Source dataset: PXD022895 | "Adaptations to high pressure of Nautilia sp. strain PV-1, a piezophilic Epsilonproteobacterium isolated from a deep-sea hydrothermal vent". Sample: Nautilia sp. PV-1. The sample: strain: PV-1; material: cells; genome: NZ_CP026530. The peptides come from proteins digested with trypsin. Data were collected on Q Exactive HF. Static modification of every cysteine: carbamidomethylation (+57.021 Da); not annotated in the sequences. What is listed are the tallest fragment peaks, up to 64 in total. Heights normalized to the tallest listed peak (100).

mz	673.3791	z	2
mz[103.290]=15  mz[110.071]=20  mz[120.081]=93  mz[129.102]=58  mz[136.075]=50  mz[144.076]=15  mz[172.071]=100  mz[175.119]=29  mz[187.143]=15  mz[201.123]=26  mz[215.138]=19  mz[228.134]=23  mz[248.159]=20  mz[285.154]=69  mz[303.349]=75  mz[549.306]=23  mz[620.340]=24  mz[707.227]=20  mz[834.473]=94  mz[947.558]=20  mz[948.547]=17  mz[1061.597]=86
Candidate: NGINITLAGMLTK (99%)
Mods: none | Molecular formula: C58H104N16O18S | Monoisotopic mass: 1344.7435 Da | Error: +0.1 ppm | Intensity explained: 62% | Bonds covered: 7 of 12 | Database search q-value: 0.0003 | Source protein: Transcription termination/antitermination protein NusA (nusA, B9L7T5) | Measured neutral mass: 1344.744 Da | Residues whose order the peaks leave open: N1-G2, T6-L7, G9-L11, T12-K13
Explained peaks:
- y1-H2O, 129.102
- a2, 144.076
- b2, 172.071
- int(IT-CO), 187.143
- int(IT), 215.138
- int(IN), 228.134
- y2, 248.159
- b3, 285.154
- y5, 549.306
- y6, 620.340
- y8, 834.473
- y9, 947.558
- y10, 1061.597